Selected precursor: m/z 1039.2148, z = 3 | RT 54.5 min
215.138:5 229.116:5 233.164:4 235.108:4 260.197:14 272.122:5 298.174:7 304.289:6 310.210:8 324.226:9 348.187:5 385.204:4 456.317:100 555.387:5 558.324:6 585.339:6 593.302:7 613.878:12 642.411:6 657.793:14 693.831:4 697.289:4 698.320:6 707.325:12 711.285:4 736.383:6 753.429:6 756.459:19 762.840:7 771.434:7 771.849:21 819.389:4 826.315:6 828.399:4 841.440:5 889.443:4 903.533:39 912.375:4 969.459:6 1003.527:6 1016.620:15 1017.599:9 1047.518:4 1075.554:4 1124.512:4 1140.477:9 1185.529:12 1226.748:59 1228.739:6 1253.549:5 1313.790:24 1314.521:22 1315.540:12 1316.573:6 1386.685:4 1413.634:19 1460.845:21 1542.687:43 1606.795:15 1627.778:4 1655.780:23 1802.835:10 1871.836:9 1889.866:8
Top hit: TSTITNVDHSEEVEIFSPLLFNSVPVIK
Certainty: 99%
Alternative assignments: -
Elemental formula: C141H223N33O46 | Mass error: +3.2 ppm | Intensity explained: 75% | Cleavages seen: 15 of 27 | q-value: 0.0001 | Source protein: Elongation factor 2 family protein (TGGT1_286080, S7UP08) | Species: Toxoplasma gondii | Neutral mass: 3114.623 Da | Order not shown by the fragments: T1-H9, S10-E11, P18-L19, P25-V26, I27-K28
Marked peaks: internal-TI = 215.138, internal-EV = 229.116, internal-FS = 235.108, y2 = 260.197, b3-H2O = 272.122, internal-SPL = 298.174, internal-PVI = 310.210, internal-PLL = 324.226, b4-H2O = 385.204, y4 = 456.317, y5 = 555.387, internal-PLLFN = 585.339, y11 2+ = 613.878, y6 = 642.411, b12 2+ = 657.793, b13-H2O 2+ = 698.320, b13 2+ = 707.325, y7 = 756.459, b14-H2O 2+ = 762.840, b14 2+ = 771.849, b15-H2O 2+ = 819.389, b15 2+ = 828.399, y8 = 903.533, b9 = 969.459, y9 = 1016.620, b11 = 1185.529, y11 = 1226.748, y12 = 1313.790, b13 = 1413.634, y13 = 1460.845, b14 = 1542.687, a15 = 1627.778, b15 = 1655.780, b16 = 1802.835, b17-H2O = 1871.836, b17 = 1889.866

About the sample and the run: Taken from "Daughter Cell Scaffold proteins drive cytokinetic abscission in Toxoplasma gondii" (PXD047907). Species sampled: Toxoplasma gondii GT1. Sample conditions: material: tachyzoites. Cleavage enzyme: trypsin. MS used: Q Exactive.